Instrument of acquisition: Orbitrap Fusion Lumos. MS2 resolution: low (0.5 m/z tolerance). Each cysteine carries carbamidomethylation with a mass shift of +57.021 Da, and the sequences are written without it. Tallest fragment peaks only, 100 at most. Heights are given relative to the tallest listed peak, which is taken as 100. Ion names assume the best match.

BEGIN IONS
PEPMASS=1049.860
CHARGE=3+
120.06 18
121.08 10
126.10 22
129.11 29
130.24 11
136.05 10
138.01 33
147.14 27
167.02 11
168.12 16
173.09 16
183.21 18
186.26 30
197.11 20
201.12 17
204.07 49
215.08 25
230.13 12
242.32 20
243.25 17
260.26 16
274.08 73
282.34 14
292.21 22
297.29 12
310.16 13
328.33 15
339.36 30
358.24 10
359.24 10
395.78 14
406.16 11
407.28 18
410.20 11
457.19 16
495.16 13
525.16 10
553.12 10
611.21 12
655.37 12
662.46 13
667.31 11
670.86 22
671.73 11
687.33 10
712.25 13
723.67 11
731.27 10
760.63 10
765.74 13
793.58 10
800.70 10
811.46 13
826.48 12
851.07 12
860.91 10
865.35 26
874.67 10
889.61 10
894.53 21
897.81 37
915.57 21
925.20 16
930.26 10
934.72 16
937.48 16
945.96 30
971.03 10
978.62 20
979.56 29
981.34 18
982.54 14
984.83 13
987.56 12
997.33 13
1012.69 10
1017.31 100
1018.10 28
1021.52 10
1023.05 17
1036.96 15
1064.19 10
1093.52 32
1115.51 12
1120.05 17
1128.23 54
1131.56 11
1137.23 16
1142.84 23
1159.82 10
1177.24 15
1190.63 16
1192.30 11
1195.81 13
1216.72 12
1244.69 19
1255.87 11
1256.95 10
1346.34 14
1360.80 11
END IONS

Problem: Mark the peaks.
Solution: 1017.31: precursor-H3PO4^3+ | 1128.23: y19-H3PO4^2+ | 204.07: y3^2+ | 897.81: y22^3+ | 1093.52: y18^2+ | 129.11: y1-H2O | 979.56: y16^2+ | 147.14: y1 | 215.08: b2 | 915.57: y15^2+ | 197.11: b2-H2O | 120.06: imm(F) | 407.28: y3 | 260.26: y2 | 457.19: b4 | 1190.63: b10 | 1036.96: y17^2+ | 328.33: b3 | 1346.34: y22^2+ | 310.16: b3-H2O | 851.07: y14^2+ | 1192.30: y20-H3PO4^2+ | 1360.80: y11 | 667.31: b6 | 1064.19: b18^2+ | 1021.52: y8

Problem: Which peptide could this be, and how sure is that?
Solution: VDLEPLKS(ph)LDQEIARPLENENQEFLK
Est. probability: 99%

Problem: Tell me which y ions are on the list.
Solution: y1, y2, y3, y8, y11, y14, y15, y16, y17, y18 and y22.

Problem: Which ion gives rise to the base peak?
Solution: The ion precursor-H3PO4^3+ accounts for m/z 1017.31: the whole peptide after loss of phosphoric acid.